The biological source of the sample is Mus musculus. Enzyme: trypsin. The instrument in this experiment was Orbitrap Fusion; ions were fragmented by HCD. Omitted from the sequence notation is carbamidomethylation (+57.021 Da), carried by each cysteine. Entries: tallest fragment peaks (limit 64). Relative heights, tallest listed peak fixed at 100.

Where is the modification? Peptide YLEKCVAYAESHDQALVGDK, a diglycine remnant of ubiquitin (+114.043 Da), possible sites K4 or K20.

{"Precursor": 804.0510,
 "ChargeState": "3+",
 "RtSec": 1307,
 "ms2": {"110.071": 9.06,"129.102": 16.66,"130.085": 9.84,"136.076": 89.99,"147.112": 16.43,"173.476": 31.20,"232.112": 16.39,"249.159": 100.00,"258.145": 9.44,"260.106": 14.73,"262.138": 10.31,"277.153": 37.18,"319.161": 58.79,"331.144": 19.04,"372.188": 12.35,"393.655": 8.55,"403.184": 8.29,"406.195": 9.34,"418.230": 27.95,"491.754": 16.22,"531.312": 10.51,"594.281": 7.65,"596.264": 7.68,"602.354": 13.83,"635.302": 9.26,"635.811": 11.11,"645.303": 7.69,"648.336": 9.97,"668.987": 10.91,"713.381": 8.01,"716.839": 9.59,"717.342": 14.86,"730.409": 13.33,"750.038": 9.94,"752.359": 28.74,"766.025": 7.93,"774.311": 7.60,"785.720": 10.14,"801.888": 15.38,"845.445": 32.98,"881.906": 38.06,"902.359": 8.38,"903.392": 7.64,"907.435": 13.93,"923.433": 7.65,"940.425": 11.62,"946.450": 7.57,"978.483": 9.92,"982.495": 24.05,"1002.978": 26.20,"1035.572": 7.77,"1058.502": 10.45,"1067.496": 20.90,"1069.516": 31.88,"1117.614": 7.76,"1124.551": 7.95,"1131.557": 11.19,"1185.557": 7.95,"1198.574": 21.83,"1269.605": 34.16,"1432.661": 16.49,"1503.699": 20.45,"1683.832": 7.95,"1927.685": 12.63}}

The modification resides on K4; written in full, YLEK[GG]CVAYAESHDQALVGDK. The ion evidence from y3 at 319.161, y16^2+ at 881.906 and y12 at 1269.605 matches a modified K4 and not a modification on K20.

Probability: 0.99
What each peak is: 249.159 a2 | 136.076 Imm-Y | 319.161 y3 | 881.906 y16^2+ | 277.153 b2 | 1269.605 y12 | 845.445 y8 | 1069.516 y10 | 752.359 y14^2+ | 418.230 y4 | 1002.978 y17^2+ | 982.495 y9 | 1198.574 y11 | 1067.496 y18^2+ | 1503.699 y14 | 331.144 int CVA | 129.102 y1-H2O | 1432.661 y13 | 147.112 y1 | 232.112 int CV-CO | 491.754 y9^2+ | 801.888 y15^2+ | 717.342 y13^2+ isotope | 260.106 int CV | 907.435 b6 | 602.354 y6 | 730.409 y7 | 372.188 int EK[GG] | 940.425 b15^2+ | 668.987 y17^3+ | 531.312 y5 | 1058.502 y18-H2O^2+ | 262.138 y2 | 648.336 b4 | 978.483 b7 | 130.085 y1-NH3 | 716.839 y13^2+ | 406.195 b3 | 635.302 y12^2+ | 110.071 Imm-H | 713.381 y7-NH3 | 645.303 int LEK[GG]C